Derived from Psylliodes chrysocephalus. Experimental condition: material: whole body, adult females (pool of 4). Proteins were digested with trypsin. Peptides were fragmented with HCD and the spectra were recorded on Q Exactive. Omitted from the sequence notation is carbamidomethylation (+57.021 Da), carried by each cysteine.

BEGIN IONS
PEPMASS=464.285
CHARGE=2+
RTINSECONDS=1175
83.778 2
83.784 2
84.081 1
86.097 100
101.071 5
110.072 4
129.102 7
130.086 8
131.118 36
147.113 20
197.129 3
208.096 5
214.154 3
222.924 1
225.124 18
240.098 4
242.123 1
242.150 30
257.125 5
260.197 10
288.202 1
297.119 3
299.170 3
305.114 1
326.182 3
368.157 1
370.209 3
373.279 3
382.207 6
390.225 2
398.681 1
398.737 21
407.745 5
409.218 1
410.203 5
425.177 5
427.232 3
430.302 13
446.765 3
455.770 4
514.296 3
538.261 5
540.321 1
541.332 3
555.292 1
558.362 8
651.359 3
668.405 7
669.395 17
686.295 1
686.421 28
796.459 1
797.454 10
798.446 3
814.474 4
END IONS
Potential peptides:
- LQQQGLIK (99%)
Modifications: none
Theoretical neutral mass: 926.5549 Da
Cleavages seen: 7 of 7
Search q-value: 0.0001
Protein match: NADP-dependent oxidoreductase domain-containing protein (PSYICH_LOCUS5853, A0A9P0GD85)
Position in protein: 150-157
Precursor neutral mass: 926.555 Da
Stretches of unproven order: none
Ions assigned:
147.11 y1
260.20 y2
373.28 y3
430.30 y4
558.36 y5
686.42 y6
814.47 y7
407.75 y7(2+)
242.15 b2
370.21 b3
555.29 b5
129.10 y1-18
130.09 y1-17
541.33 y5-17
669.40 y6-17
797.45 y7-17
225.12 b2-17
538.26 b5-17
214.15 a2
455.77 precursor-17(2+)
257.13 internal QQ
299.17 internal QGL
427.23 internal QQGL
84.08 immonium K-17
86.10 immonium L/I
101.07 immonium Q